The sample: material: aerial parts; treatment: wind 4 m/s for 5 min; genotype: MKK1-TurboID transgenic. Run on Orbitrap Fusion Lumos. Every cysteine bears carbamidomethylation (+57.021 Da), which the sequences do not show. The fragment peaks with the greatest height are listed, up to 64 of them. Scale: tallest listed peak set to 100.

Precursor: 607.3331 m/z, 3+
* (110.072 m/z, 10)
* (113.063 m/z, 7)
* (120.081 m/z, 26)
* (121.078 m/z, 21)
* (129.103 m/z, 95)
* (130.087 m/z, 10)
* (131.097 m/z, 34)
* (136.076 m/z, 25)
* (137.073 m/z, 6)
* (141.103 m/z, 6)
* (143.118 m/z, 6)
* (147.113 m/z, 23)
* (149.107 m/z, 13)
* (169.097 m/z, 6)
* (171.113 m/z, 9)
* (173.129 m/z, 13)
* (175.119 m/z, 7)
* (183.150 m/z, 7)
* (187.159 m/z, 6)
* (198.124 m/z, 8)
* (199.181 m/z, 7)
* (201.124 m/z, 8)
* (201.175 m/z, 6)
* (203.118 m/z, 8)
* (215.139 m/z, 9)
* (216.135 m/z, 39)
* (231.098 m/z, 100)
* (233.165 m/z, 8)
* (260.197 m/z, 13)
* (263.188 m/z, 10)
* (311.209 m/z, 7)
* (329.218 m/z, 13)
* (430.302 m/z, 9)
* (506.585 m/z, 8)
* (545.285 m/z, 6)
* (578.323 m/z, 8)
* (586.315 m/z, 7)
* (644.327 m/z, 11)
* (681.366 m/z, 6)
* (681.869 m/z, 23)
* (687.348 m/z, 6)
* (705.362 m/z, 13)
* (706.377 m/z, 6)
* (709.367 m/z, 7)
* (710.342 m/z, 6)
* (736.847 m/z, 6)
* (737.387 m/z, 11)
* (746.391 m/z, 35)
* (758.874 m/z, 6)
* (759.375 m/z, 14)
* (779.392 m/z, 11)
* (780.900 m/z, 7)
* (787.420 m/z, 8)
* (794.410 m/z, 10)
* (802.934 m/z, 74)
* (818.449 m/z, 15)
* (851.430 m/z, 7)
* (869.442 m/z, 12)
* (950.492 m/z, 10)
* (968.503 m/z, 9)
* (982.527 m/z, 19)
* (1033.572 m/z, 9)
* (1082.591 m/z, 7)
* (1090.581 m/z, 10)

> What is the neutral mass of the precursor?
The calculation (m/z − 1.00728) × 3 returns 1818.977 Da.

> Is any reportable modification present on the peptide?
No modification to report.

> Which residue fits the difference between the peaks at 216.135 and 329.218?
The interval measures 113.083 and matches leucine or isoleucine (L/I), residue mass 113.084.

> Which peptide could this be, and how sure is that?
1) SKIESELSKICDGILK [secure, 99%]

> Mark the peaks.
129.103 y1-H2O, 130.087 y1-NH3, 147.113 y1, 198.124 b2-H2O, 216.135 b2, 260.197 y2, 311.209 b3-H2O, 329.218 b3, 430.302 y4, 578.323 y15³⁺, 681.869 y12²⁺, 687.348 y6-H2O, 705.362 y6, 706.377 y6 13C, 737.387 y13-H2O²⁺, 746.391 y13²⁺, 780.900 b14²⁺, 787.420 b7, 802.934 y14²⁺, 818.449 y7, 1033.572 y9